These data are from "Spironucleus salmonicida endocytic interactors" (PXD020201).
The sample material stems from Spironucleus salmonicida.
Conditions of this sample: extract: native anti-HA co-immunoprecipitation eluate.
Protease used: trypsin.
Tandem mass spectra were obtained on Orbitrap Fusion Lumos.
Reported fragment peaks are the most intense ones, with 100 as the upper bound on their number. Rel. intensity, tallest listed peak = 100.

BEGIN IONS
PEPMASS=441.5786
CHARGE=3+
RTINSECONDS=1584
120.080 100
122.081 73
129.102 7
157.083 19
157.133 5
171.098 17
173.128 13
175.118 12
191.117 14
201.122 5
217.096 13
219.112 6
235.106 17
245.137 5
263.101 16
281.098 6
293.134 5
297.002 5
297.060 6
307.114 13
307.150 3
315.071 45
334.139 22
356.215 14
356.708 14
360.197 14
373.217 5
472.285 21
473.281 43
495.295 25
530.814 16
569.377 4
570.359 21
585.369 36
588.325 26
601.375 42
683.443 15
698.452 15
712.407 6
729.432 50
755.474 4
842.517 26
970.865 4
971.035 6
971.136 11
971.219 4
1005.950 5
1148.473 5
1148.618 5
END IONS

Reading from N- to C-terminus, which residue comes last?
R (arginine).

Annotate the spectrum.
175.118 -> y1, 360.197 -> y3, 473.281 -> y4, 601.375 -> y5, 729.432 -> y6, 842.517 -> y7, 495.295 -> y8++, 530.814 -> y9++, 588.325 -> y10++, 263.101 -> b2, 334.139 -> b3, 712.407 -> y6-NH3, 356.708 -> y6-NH3++, 235.106 -> a2, 191.117 -> internal AF-CO, 219.112 -> internal AF, 120.080 -> imm F

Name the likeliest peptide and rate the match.
1. FDAFLQKLNAR 99%

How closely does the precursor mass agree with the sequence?
m/z (calc) = 441.5787; error = -0.2 ppm.

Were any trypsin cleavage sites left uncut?
The peptide has 1, after K7.

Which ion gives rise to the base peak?
The peak at m/z 120.080 is the ion imm F, which here means the immonium ion of phenylalanine.